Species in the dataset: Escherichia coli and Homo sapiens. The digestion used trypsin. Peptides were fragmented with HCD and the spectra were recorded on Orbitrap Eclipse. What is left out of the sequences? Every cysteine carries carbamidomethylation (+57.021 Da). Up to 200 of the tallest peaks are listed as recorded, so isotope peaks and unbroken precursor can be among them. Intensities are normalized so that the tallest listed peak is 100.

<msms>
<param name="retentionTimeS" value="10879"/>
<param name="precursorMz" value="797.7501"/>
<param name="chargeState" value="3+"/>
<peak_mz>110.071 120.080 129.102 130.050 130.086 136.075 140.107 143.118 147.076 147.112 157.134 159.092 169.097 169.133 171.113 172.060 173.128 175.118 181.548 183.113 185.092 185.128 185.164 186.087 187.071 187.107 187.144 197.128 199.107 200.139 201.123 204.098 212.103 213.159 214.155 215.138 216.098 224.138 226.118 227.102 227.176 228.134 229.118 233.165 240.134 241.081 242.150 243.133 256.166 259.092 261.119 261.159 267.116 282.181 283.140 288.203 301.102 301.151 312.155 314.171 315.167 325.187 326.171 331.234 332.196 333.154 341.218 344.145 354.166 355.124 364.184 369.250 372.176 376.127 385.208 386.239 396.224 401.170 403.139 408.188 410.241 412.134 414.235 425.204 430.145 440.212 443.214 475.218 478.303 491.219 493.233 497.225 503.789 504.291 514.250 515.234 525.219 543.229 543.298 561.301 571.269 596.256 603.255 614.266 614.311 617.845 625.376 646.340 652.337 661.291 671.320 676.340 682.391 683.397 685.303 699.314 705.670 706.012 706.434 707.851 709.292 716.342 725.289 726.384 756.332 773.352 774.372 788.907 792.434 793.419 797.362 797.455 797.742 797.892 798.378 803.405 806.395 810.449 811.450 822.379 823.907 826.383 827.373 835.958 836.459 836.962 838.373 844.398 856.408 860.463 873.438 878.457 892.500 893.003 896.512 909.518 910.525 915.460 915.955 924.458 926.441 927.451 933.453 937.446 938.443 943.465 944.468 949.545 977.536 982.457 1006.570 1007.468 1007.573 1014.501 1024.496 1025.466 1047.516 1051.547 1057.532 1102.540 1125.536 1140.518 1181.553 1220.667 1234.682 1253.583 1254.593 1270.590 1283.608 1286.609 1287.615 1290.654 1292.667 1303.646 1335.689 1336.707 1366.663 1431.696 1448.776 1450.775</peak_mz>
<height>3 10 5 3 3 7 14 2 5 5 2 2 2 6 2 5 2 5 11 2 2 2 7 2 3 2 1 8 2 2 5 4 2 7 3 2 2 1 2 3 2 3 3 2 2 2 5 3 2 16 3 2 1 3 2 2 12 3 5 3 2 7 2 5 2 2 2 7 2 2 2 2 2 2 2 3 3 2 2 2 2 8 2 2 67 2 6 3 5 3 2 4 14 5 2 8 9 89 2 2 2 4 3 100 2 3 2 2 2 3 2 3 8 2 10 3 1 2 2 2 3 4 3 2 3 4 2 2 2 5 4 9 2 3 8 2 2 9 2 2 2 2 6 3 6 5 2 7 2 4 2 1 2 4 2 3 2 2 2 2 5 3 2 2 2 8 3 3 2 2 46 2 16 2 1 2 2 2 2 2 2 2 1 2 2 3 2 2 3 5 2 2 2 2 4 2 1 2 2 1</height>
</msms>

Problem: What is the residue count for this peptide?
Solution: 21 residues.

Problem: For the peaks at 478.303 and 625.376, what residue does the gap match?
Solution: The spacing comes out at 147.073. That corresponds to phenylalanine (F), residue mass 147.068.

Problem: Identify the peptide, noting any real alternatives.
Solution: LSCQNLGAVLDDVPVQGFFK[Propionyl]K
Confidence: good, 90%

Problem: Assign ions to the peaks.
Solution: 147.112 y1 | 331.234 y2 | 478.303 y3 | 625.376 y4 | 682.391 y5 | 810.449 y6 | 909.518 y7 | 1006.570 y8 | 503.789 y8^2 | 1220.667 y10 | 1335.689 y11 | 1448.776 y12 | 201.123 b2 | 603.255 b5 | 716.342 b6 | 844.398 b8 | 943.465 b9 | 1286.609 b12 | 129.102 y1-18 | 130.086 y1-17 | 793.419 y6-17 | 892.500 y7-17 | 183.113 b2-18 | 699.314 b6-17 | 756.332 b7-17 | 826.383 b8-18 | 827.373 b8-17 | 926.441 b9-17 | 173.128 a2 | 228.134 int(GAV) | 242.150 int(LGA) | 312.155 int(DVP) | 325.187 int(PVQ) | 333.154 int(QGF) | 341.218 int(LGAV) | 344.145 int(LDD) | 376.127 int(SCQ) | 403.139 int(CQN) | 443.214 int(VLDD) | 676.340 int(PVQGFF) | 120.080 imm F | 504.291 y8^2 13C | 683.397 y5 13C | 811.450 y6 13C | 910.525 y7 13C | 927.451 b9-17 13C | 944.468 b9 13C | 1007.573 y8 13C | 1287.615 b12 13C

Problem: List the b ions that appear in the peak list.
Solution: b2, b5, b6, b8, b9 and b12.

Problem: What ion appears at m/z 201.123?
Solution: At m/z 201.123: b2, corresponding to the first 2 residues (LS), charge 1+.